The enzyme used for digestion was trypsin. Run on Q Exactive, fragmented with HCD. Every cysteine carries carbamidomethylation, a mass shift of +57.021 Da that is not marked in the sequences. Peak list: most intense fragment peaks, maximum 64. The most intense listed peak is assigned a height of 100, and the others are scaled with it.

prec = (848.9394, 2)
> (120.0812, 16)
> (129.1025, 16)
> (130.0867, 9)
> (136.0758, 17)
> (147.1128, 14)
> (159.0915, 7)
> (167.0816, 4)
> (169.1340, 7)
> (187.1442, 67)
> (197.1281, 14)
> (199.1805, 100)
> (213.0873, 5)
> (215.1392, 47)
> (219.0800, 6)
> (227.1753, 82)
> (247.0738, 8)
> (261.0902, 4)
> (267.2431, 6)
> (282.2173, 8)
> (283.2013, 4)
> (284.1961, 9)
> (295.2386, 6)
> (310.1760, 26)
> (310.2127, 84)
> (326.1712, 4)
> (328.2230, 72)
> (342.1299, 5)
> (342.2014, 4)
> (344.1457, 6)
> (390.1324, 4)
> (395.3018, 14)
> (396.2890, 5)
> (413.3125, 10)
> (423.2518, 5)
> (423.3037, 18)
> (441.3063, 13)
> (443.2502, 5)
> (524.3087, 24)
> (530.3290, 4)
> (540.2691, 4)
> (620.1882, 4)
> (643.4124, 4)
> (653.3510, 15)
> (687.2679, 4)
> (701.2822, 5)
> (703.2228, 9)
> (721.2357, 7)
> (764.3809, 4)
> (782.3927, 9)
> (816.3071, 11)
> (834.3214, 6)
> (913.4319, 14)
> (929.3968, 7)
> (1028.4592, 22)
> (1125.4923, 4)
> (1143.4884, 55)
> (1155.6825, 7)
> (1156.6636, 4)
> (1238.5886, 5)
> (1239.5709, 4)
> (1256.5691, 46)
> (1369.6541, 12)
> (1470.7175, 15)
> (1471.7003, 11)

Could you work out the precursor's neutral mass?
Multiplying (m/z − 1.00728) by 2 gives a neutral mass of 1695.864 Da.

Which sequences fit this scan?
ILTLLDDMEETLYK
Conf.: almost certain

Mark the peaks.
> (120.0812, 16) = ?
> (129.1025, 16) = y1-H2O
> (130.0867, 9) = y1-NH3
> (136.0758, 17) = Y immonium
> (147.1128, 14) = y1
> (159.0915, 7) = ?
> (167.0816, 4) = ?
> (169.1340, 7) = ?
> (187.1442, 67) = internal LT-CO
> (197.1281, 14) = internal LT-H2O
> (199.1805, 100) = a2
> (213.0873, 5) = ?
> (215.1392, 47) = internal LT
> (219.0800, 6) = internal DM-CO
> (227.1753, 82) = b2
> (247.0738, 8) = internal DM
> (261.0902, 4) = internal ME
> (267.2431, 6) = ?
> (282.2173, 8) = ?
> (283.2013, 4) = ?
> (284.1961, 9) = ?
> (295.2386, 6) = ?
> (310.1760, 26) = y2
> (310.2127, 84) = b3-H2O
> (326.1712, 4) = ?
> (328.2230, 72) = b3
> (342.1299, 5) = ?
> (342.2014, 4) = internal LLD
> (344.1457, 6) = internal LDD
> (390.1324, 4) = internal MEE
> (395.3018, 14) = ?
> (396.2890, 5) = ?
> (413.3125, 10) = a4
> (423.2518, 5) = ?
> (423.3037, 18) = ?
> (441.3063, 13) = b4
> (443.2502, 5) = internal TLLD
> (524.3087, 24) = y4
> (530.3290, 4) = ?
> (540.2691, 4) = ?
> (620.1882, 4) = ?
> (643.4124, 4) = ?
> (653.3510, 15) = y5
> (687.2679, 4) = ?
> (701.2822, 5) = ?
> (703.2228, 9) = ?
> (721.2357, 7) = ?
> (764.3809, 4) = y6-H2O
> (782.3927, 9) = y6
> (816.3071, 11) = ?
> (834.3214, 6) = ?
> (913.4319, 14) = y7
> (929.3968, 7) = ?
> (1028.4592, 22) = y8
> (1125.4923, 4) = ?
> (1143.4884, 55) = y9
> (1155.6825, 7) = ?
> (1156.6636, 4) = ?
> (1238.5886, 5) = ?
> (1239.5709, 4) = ?
> (1256.5691, 46) = y10
> (1369.6541, 12) = y11
> (1470.7175, 15) = ?
> (1471.7003, 11) = ?

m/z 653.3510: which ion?
The m/z 653.3510 peak is y5, meaning the last 5 residues (ETLYK), charge 1+.

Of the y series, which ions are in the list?
y1, y2, y4, y5, y6, y7, y8, y9, y10 and y11.

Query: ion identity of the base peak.
The m/z 199.1805 peak is a2, meaning the first 2 residues (IL), charge 1+, minus CO.